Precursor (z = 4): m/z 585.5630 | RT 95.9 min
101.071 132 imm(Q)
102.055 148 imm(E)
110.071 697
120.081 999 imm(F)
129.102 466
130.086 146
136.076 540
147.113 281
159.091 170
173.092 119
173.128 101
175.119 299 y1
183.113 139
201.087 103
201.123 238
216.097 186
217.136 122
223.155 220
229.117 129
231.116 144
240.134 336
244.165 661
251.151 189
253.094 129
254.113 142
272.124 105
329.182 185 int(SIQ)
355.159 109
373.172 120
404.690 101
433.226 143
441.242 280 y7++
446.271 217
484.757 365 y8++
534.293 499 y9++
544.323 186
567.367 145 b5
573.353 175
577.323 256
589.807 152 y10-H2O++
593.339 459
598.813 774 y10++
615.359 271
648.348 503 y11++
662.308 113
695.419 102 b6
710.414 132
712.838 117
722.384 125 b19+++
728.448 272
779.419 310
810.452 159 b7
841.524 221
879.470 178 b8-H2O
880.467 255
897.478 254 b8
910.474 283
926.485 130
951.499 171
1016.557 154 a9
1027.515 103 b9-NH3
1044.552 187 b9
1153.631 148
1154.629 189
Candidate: RPLSIQDSFVEVSPVC[+57.0215]PRPR
Confidence: 0.99
Formula: C102H167N31O30S; Theoretical neutral mass: 2338.2216 Da; Intensity explained: 37%; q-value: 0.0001; Organism: Mus musculus; Neutral mass: 2338.223 Da

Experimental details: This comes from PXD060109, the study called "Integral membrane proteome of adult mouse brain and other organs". The biological source of the sample is Mus musculus. Recorded for this sample: genotype: wild type; material: intestine; extract: integral membrane fraction (carbonate-extracted); time: adult. Peptides were produced with trypsin as the protease.